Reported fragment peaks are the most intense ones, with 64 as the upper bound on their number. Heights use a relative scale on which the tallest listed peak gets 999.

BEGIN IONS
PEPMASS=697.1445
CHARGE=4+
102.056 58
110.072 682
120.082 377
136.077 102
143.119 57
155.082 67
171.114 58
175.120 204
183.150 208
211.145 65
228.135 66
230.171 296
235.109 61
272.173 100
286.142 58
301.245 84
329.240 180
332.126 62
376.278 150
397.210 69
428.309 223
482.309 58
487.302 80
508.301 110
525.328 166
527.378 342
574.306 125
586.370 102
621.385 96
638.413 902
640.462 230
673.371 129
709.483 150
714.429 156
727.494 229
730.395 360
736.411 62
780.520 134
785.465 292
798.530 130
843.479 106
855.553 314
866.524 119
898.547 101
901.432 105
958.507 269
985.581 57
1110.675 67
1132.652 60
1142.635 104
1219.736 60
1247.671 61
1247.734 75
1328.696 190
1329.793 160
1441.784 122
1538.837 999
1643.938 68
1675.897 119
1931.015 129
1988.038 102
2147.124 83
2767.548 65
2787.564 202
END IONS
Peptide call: [+229.1629]-VVVLSAGPGTHPIGEFEIDLPRPR
ID confidence: secure
Also possible: n/a
Chemical formula: C124[13C]4H206N33[15N]O35 | Calculated mass: 2784.5489 Da | Share of listed intensity explained: 72% | Backbone bonds with an ion: 17 of 23 | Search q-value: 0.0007 | Observed mass: 2784.549 Da
Annotated peaks: 102.056 [imm E], 110.072 [imm H], 120.082 [imm F], 143.119 [int. IG-CO], 155.082 [int. GP], 171.114 [int. IG], 175.120 [y1], 183.150 [int. PI-CO], 211.145 [int. PI], 230.171 [cleaved tag], 272.173 [y2], 301.245 [a1], 329.240 [b1], 397.210 [int. PIGE], 428.309 [b2], 508.301 [y4-NH3], 525.328 [y4], 527.378 [b3], 621.385 [y5-NH3], 638.413 [y5], 640.462 [b4], 709.483 [b5-H2O], 727.494 [b5], 736.411 [y6-NH3], 780.520 [b6-H2O], 798.530 [b6], 855.553 [b7], 866.524 [y7], 1110.675 [b10], 1142.635 [y9], 1219.736 [a11], 1247.734 [b11], 1328.696 [y11], 1441.784 [y12], 1538.837 [y13], 1643.938 [b15], 1675.897 [y14], 1931.015 [y17], 1988.038 [y18]

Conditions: This sample is of Cupriavidus necator H16 origin. Recorded for this sample: strain: H16; material: cells. Cleaved with trypsin. The mass spectrometer was Q Exactive. The peak lists were processed by MaxQuant, which moves fragments of known charge to their 1+ m/z.